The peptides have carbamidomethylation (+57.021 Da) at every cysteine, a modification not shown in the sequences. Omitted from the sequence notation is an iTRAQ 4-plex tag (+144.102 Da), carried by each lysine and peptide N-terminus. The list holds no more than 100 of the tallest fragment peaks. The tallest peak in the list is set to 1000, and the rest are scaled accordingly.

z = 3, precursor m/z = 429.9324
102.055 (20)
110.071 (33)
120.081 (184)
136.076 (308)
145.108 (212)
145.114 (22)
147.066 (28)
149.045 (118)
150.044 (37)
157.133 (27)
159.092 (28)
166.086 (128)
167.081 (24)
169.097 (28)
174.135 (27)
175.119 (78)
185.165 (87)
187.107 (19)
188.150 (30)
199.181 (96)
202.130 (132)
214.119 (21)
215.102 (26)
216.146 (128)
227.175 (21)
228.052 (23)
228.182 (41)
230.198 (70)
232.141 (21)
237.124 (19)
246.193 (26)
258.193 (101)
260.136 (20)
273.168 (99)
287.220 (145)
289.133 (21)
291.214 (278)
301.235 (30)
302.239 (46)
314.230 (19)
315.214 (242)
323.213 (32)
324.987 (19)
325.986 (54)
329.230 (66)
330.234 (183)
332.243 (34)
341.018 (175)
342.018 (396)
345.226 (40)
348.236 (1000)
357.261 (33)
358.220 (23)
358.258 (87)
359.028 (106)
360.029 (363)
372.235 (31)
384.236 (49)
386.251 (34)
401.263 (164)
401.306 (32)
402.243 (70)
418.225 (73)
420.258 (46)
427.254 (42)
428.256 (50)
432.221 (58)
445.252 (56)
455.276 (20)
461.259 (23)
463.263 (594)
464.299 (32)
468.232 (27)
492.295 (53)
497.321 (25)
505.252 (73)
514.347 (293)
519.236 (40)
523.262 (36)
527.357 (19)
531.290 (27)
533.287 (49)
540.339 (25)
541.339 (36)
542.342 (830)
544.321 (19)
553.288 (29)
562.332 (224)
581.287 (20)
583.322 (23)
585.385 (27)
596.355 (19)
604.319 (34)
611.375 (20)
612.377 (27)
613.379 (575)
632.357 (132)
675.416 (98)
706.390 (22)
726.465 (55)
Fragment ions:
* 291.214 = y1
* 348.236 = y2
* 463.263 = y3
* 562.332 = y4
* 675.416 = y5
* 202.130 = b1
* 315.214 = b2
* 542.342 = b4
* 613.379 = b5
* 726.465 = b6
* 445.252 = y3-H2O
* 544.321 = y4-H2O
* 596.355 = b5-NH3
* 174.135 = a1
* 287.220 = a2
* 401.263 = a3
* 514.347 = a4
* 585.385 = a5
* 187.107 = internal VN[Deamidated]-CO
* 215.102 = internal VN[Deamidated]
* 145.108 = cleaved tag
Likeliest peptide: GINIALVN[Deamidated]GK
Match confidence: 99%
Modified residues: deamidation on N8 | Chemical formula: C52[13C]6H102N14[15N]2O16 | Monoisotopic mass: 1286.7802 Da | Error: -3.7 ppm | Explained intensity: 51% | Backbone bonds with an ion: 8 of 9 | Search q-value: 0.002 | Measured neutral mass: 1286.775 Da | Order not fixed by the main ion series: N3-I4

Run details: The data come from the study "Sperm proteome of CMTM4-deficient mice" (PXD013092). The sample was prepared from Mus musculus. Sample details: material: sperm; itraq mix: Cmtm4 knockout and wild type. The proteins were cleaved with trypsin. MS used: Q Exactive.